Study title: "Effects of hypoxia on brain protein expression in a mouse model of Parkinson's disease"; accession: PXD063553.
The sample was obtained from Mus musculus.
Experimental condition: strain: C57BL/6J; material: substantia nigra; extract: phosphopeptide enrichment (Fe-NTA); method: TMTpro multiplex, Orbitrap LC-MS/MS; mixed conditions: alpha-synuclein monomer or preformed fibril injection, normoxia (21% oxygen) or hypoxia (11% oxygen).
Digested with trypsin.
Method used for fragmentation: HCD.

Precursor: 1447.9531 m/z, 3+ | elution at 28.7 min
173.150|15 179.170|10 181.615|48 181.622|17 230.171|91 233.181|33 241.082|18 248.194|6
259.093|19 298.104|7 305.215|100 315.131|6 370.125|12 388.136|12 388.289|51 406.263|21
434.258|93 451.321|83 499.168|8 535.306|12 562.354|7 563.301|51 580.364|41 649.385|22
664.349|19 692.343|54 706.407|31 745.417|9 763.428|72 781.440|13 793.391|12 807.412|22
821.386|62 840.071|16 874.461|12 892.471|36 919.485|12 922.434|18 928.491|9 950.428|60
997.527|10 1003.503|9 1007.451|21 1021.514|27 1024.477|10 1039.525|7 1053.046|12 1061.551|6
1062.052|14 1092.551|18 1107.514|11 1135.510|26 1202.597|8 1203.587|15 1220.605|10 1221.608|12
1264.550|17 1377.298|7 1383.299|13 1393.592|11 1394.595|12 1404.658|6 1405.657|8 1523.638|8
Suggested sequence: (tmtpro)-EEEEEGQEEEEEEDEGVK(tmtpro)S(ph)DQAEEGGS(ph)EK(tmtpro)
Probability: 0.99
PTMs: a TMTpro tag on the N-terminus, a TMTpro tag on K18, phosphorylation on S19, phosphorylation on S27 and a TMTpro tag on K29 | Formula: C151[13C]21H270N36[15N]6O83P2 | Theoretical neutral mass: 4340.8200 Da | Mass error: +4.0 ppm | Share of listed intensity explained: 67% | Backbone bonds with an ion: 11 of 28 | Protein match: Neurofilament medium polypeptide (Nefm, P08553) | Position in protein: 519-547 | Neutral mass: 4340.837 Da | Order taken from the database: E10-S27
Peak labels:
241.082  int EE-18
259.093  int EE
305.215  tag ion
315.131  int EGQ
370.125  int EEE-18
388.136  int EEE
406.263  a1
434.258  b1
451.321  y1
535.306  a2
562.354  y2-18
563.301  b2
580.364  y2
649.385  y3-98
664.349  a3
692.343  b3
706.407  y4-98
763.428  y5-98
793.391  a4
821.386  b4
892.471  y6-98
922.434  a5
950.428  b5
1007.451  b6
1021.514  y7-98
1092.551  y8-98
1107.514  a7
1135.510  b7
1220.605  y9-98
1221.608  y9-98 isotope
1264.550  b8
1393.592  b9
1394.595  b9 isotope